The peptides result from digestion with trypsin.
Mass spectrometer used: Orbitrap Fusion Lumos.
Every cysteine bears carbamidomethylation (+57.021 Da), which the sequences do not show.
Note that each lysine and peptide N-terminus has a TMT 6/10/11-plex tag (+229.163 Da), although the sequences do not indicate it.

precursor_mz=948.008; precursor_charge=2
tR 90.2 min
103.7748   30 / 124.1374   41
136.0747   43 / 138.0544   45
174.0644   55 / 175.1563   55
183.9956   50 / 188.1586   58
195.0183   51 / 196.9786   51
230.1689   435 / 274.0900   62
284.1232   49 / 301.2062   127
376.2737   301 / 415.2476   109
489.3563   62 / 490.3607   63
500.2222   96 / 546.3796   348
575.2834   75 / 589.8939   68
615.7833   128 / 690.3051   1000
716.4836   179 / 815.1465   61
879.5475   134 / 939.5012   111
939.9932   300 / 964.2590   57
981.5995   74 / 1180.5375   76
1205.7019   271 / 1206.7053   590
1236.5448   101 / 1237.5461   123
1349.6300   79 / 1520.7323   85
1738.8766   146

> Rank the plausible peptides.
1) ANCDPQTYGIGLK - 0.99

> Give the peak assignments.
136.0747 imm. Y | 230.1689 intact tag | 301.2062 b1 | 376.2737 y1 | 415.2476 b2 | 489.3563 y2 | 546.3796 y3 | 575.2834 b3 | 690.3051 b4 | 716.4836 y5 | 879.5475 y6 | 1205.7019 y9 | 1236.5448 b9 | 1237.5461 b9 M+1 | 1349.6300 b10